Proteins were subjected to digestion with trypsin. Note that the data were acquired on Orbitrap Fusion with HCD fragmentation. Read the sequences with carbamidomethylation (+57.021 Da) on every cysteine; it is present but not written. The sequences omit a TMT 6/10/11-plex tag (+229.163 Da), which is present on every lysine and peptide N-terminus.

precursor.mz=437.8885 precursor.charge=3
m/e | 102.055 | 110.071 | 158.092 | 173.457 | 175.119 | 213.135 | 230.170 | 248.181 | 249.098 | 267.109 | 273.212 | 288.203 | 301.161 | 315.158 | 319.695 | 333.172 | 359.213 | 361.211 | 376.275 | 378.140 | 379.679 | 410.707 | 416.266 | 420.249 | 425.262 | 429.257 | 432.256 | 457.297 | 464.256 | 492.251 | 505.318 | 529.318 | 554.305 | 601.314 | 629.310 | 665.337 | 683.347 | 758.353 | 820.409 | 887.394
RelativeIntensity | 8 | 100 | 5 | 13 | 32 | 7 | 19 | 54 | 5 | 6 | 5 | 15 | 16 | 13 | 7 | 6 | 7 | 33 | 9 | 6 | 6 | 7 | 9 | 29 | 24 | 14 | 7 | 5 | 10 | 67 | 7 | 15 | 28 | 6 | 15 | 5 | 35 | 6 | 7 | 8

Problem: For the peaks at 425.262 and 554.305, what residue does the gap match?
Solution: The distance between the peaks is 129.043, which fits the residue mass of glutamate (E), 129.043.

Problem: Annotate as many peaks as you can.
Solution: 110.071: Imm-H; 492.251: b(2); 683.347: y(5); 361.211: b(1); 175.119: y(1); 554.305: y(4); 425.262: y(3); 230.170: whole tag; 288.203: y(2); 629.310: b(3); 315.158: b(3)^2; 464.256: a(2); 102.055: Imm-E; 887.394: b(5); 820.409: y(6); 213.135: y(3)^2; 410.707: y(6)^2; 379.679: b(4)^2; 333.172: y(5)-H2O^2; 758.353: b(4); 601.314: a(3); 267.109: internal HE; 158.092: y(1)-NH3; 665.337: y(5)-H2O; 249.098: internal HE-H2O

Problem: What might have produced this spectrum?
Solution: {"MMHEEHLR": "99%"}